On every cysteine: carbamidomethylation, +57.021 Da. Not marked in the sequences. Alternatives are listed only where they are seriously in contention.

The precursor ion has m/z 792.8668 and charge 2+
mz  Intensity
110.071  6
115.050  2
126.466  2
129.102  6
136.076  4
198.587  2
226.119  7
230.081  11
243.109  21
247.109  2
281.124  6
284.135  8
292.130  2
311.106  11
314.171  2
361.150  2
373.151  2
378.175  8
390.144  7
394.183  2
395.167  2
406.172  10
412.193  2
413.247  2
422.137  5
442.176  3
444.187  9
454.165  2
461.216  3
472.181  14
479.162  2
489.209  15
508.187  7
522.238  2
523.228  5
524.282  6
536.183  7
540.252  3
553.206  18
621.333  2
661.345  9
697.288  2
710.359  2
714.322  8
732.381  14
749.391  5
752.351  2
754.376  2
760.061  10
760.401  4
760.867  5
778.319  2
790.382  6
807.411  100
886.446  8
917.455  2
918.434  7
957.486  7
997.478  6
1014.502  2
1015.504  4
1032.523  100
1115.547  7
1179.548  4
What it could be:
1. GGQYM[+15.9949]PQPGLQQHAG - confident
PTMs: oxidation on M5 | Elemental formula: C67H101N21O22S | Error: +2.5 ppm | Intensity explained: 71% | Bonds covered: 9 of 14 | Source protein: MADS box protein (mcm1, Q0VZ34) | Location: 209-223 | Protein's organism: Sordaria macrospora | Precursor neutral mass: 1583.719 Da | Residues whose order the peaks leave open: P6-Q7, G9-L10, H13-G15
Fragment assignments: 110.071 [immonium H], 115.050 [b2], 136.076 [immonium Y], 226.119 [internal PQ], 243.109 [b3], 284.135 [y3], 292.130 [internal QY], 311.106 [internal YM[+15.9949]], 373.151 [internal M[+15.9949]PQ], 378.175 [a4], 394.183 [y4-H2O], 395.167 [y4-NH3], 406.172 [b4], 412.193 [y4], 489.209 [b5-CH4SO], 523.228 [y5-NH3], 524.282 [internal PGLQQ], 536.183 [b5-NH3], 540.252 [y5], 553.206 [b5], 621.333 [internal PQPGLQ], 661.345 [internal PGLQQH], 710.359 [y7], 714.322 [b7-CH4SO], 760.867 [parent-CH4SO(2+)], 778.319 [b7], 790.382 [y8-NH3], 807.411 [y8], 918.434 [y9-NH3], 1015.504 [y10-NH3], 1032.523 [y10], 1179.548 [y11]

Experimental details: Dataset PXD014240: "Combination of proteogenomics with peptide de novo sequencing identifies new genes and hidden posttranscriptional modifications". Organism of origin: Sordaria macrospora. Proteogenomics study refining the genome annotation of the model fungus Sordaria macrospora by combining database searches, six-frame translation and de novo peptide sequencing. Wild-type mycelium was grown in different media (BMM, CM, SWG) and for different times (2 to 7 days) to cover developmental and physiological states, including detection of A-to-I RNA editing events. Sample details: strain: R19027 (wild type); genotype: wild type; genome: PRJNA391581; material: mycelium; time: 7 days; medium: BMM liquid medium; method: trypsin digestion, pH 8. Proteins were cut into peptides with trypsin.